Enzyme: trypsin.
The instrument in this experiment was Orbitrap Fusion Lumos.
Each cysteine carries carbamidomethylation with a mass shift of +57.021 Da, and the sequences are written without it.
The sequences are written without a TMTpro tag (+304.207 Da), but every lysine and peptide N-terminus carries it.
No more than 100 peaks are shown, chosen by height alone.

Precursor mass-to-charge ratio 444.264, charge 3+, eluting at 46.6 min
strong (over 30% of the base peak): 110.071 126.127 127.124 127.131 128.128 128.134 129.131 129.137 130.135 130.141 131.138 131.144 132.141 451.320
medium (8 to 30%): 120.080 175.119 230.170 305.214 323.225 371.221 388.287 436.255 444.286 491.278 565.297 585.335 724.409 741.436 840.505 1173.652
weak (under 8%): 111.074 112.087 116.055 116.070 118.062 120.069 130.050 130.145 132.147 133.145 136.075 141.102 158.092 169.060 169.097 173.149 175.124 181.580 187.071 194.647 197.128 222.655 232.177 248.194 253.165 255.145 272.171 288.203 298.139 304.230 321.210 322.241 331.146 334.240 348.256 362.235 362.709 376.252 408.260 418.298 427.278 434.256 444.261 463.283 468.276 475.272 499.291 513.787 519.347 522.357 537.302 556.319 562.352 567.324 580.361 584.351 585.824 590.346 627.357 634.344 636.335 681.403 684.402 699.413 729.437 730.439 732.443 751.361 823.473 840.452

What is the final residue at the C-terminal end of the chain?
Arginine (R)

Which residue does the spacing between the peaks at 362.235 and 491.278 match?
With a residue mass of 129.043, glutamate (E) matches the gap of 129.043.

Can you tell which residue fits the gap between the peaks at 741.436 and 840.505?
The difference is 99.069, which corresponds to valine (V), residue mass 99.068.

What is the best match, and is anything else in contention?
- GEVPAELRR	99%

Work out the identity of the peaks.
132.141 [reporter] | 131.144 [reporter] | 130.135 [reporter] | 131.138 [reporter] | 126.127 [reporter] | 127.124 [reporter] | 129.131 [reporter] | 128.134 [reporter] | 128.128 [reporter] | 127.131 [reporter] | 130.141 [reporter] | 129.137 [reporter] | 175.119 [y1] | 305.214 [tag ion] | 491.278 [b2] | 724.409 [y6-NH3] | 371.221 [y6++] | 741.436 [y6] | 840.505 [y7] | 362.235 [b1] | 590.346 [b3] | 463.283 [a2] | 567.324 [int. PAELR] | 627.357 [y5-NH3] | 298.139 [int. PAE] | 222.655 [y3++] | 132.147 [reporter] | 562.352 [a3] | 556.319 [y4-NH3] | 334.240 [a1] | 444.261 [parent+++] | 112.087 [immonium R-NH3] | 427.278 [y3-NH3] | 133.145 [reporter] | 362.709 [y6-NH3++] | 130.145 [reporter] | 158.092 [y1-NH3] | 823.473 [y7-NH3]

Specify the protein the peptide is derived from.
NSFL1 cofactor p47 (Nsfl1c, Q9CZ44), residues 216 to 224.

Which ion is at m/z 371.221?
m/z 371.221 is assigned as y6++, that is, the last 6 residues (PAELRR), charge 2+.

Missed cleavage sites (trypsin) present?
missed=1; after R8.

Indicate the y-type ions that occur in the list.
y1, y3, y6 and y7.